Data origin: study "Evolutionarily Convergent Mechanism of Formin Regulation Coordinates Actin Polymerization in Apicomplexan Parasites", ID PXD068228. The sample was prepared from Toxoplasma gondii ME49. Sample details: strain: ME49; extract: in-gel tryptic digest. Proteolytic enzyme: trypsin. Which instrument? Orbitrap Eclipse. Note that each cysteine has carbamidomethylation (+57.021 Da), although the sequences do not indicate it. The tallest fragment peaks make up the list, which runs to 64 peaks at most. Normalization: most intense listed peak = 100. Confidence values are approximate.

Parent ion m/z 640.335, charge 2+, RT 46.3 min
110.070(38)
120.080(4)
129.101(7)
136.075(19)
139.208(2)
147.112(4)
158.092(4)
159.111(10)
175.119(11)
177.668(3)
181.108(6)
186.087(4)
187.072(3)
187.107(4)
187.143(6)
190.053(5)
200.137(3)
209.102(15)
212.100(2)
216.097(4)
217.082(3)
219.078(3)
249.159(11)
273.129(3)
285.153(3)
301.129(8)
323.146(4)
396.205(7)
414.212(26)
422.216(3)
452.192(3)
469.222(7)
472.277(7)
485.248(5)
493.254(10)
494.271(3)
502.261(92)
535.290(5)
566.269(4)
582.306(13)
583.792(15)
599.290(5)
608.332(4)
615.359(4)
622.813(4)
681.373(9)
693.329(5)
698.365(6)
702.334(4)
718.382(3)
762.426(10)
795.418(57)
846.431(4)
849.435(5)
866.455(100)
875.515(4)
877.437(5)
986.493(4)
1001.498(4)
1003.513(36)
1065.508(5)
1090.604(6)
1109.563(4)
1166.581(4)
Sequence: LYHANVLYMR
Posterior probability: 0.99
Chemical formula: C59H90N16O14S
Calculated monoisotopic mass: 1278.6543 Da
Intensity explained: 77%
Bond coverage: 8 of 9
Measured neutral mass: 1278.655 Da
Residues the ladder does not order: Y8-M9
Peak labels: 110.070 imm. H, 136.075 imm. Y, 158.092 y_1-NH3+, 175.119 y_1+, 181.108 int HA-CO, 186.087 int AN, 209.102 int HA, 249.159 a_2+, 285.153 int ANV, 301.129 int YH, 323.146 int HAN, 396.205 b_3-H2O+, 414.212 b_3+, 422.216 int HANV, 452.192 y_3-NH3+, 469.222 y_3+, 485.248 b_4+, 502.261 y_8++, 582.306 y_4+, 583.792 y_9++, 599.290 b_5+, 681.373 y_5+, 698.365 b_6+, 795.418 y_6+, 849.435 y_7-NH3+, 866.455 y_7+, 986.493 y_8-NH3+, 1003.513 y_8+, 1166.581 y_9+